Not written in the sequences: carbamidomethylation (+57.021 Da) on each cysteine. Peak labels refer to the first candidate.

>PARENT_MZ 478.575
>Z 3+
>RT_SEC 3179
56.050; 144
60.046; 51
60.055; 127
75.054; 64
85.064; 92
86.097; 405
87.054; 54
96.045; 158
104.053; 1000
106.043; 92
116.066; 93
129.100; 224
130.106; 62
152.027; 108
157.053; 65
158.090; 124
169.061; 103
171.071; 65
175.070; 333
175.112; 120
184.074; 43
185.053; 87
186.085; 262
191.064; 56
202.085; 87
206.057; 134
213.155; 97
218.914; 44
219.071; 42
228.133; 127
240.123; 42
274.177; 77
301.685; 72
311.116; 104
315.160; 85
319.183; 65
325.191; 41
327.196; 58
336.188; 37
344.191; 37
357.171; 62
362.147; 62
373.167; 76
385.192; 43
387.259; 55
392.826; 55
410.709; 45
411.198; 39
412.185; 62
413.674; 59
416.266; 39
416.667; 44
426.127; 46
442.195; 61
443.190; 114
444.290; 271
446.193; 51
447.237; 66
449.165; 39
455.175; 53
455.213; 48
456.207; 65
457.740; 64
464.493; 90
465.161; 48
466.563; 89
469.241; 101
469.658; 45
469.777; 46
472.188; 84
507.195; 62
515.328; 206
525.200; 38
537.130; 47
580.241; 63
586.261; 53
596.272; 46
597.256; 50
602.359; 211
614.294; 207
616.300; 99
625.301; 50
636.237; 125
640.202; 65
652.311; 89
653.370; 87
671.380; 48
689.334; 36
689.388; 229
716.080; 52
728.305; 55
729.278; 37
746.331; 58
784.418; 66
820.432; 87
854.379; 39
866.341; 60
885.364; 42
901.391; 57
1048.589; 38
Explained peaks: 444.29: y4 | 515.33: y5 | 602.36: y6 | 301.69: y6++ | 689.39: y7 | 820.43: y8 | 186.09: b2 | 614.29: b7 | 671.38: y7-H2O | 616.30: y13-NH3++ | 169.06: b2-NH3 | 596.27: b7-H2O | 597.26: b7-NH3 | 728.31: b8-NH3 | 901.39: b10-H2O | 158.09: a2 | 228.13: int. GGL | 86.10: immonium L/I | 87.05: immonium N | 104.05: immonium M
Match: GQNSGGLMSSAGLVR (90%)
Chemical formula: C57H100N20O21S; Bond coverage: 6 of 14; Protein: Preprotein translocase subunit SecG (secG, I3R1M8); Observed mass: 1432.703 Da

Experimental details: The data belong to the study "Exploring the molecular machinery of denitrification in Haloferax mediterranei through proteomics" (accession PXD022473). Species: Haloferax mediterranei ATCC 33500. The study characterises the membrane proteome of the haloarchaeon Haloferax mediterranei grown anaerobically with nitrate (denitrifying conditions). Membranes were solubilised with Triton X-100 into micelles, which were enriched for denitrification enzymes by two anion-exchange chromatography steps, and the crude extract and eluates were analysed by LC-MS/MS. Sample conditions: strain: R-4 (ATCC 33500); material: membrane fraction (detergent micelles); genotype: wild type; treatment: anaerobic with 50 mM nitrate (denitrifying); time: 6 days anaerobic incubation; medium: 20% salt water with 0.5% yeast extract; extract: Triton X-100 solubilised membrane proteins; method: reversed-phase peptide LC, positive ESI QTOF, Auto MS/MS. Protease for the digest: trypsin. The peptide ions were fragmented by CID.